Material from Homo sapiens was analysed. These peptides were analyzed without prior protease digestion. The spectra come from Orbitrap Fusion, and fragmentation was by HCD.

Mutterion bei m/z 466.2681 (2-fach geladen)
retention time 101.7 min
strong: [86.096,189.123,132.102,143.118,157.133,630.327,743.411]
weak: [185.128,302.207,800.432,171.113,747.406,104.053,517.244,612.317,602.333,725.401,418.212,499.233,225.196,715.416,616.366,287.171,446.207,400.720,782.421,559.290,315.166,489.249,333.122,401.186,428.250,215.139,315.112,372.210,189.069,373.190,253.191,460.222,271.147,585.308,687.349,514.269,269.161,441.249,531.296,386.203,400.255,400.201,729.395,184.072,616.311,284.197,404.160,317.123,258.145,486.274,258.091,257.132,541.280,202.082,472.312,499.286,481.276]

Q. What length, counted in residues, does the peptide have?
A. The peptide has 10 residues.

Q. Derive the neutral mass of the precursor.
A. Applying (m/z − 1.00728) × 2 yields 930.522 Da.

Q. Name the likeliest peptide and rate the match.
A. AIMGSGILGL
Conf.: 99%

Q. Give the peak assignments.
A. 86.10 (Imm-L/I); 104.05 (Imm-M); 132.10 (y1); 157.13 (a2); 171.11 (y2-H2O); 184.07 (int GSG-H2O); 185.13 (b2); 189.07 (int MG); 189.12 (y2); 202.08 (int GSG); 258.15 (int SGI); 284.20 (y3-H2O); 302.21 (y3); 315.17 (int GSGI); 333.12 (int MGSG); 373.19 (b4); 460.22 (b5); 472.31 (y5); 489.25 (a6); 499.23 (b6-H2O); 517.24 (b6); 602.33 (a7); 612.32 (b7-H2O); 616.37 (y7); 630.33 (b7); 715.42 (a8); 725.40 (b8-H2O); 729.40 (y8-H2O); 743.41 (b8); 747.41 (y8); 782.42 (b9-H2O); 800.43 (b9)

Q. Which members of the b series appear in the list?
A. b2, b4, b5, b6, b7, b8 and b9.